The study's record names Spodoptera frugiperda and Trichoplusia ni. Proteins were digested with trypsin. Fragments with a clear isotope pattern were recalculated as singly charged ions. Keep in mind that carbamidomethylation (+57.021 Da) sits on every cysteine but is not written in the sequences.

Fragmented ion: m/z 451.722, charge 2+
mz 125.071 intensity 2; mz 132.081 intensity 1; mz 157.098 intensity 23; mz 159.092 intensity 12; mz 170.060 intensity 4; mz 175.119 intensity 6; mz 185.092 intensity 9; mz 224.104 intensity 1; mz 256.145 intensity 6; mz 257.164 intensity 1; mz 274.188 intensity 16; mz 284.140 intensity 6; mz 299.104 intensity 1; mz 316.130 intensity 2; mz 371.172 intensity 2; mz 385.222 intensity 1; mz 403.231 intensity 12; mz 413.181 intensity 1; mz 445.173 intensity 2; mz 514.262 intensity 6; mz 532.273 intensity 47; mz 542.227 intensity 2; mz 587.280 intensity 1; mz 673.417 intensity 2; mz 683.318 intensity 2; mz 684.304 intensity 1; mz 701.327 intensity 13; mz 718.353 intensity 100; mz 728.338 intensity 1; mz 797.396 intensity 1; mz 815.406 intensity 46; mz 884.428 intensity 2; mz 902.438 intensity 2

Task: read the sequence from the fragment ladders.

Precursor at m/z 451.722 and 2+, hence neutral mass 901.429 Da.

The y ladder begins at 19.018 (water plus a proton) and is read from the C-terminus:
y1 175.119: +156.101 = R
y2 274.188: +99.069 = V
y3 403.231: +129.043 = E
y4 532.273: +129.042 = E
y5 718.353: +186.080 = W
y6 815.406: +97.053 = P
How far from the last y ion to MH+? 87.03 = S

We read the b series from the N-terminus, starting from a proton (1.007):
b2 185.092: +184.085 = a gap, perhaps P + S
b3 371.172: +186.080 = W

This spectrum was matched to SPWEEVR, which has a computed mass of 901.429 Da.

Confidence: high, 99%
Annotated peaks:
175.119  y1
274.188  y2
403.231  y3
532.273  y4
718.353  y5
815.406  y6
185.092  b2
371.172  b3
257.164  y2-NH3
385.222  y3-H2O
514.262  y4-H2O
701.327  y5-NH3
797.396  y6-H2O
157.098  a2
902.438  precursor
256.145  internal PW-CO
284.140  internal PW
316.130  internal WE
413.181  internal PWE
445.173  internal WEE
542.227  internal PWEE
159.092  imm(W)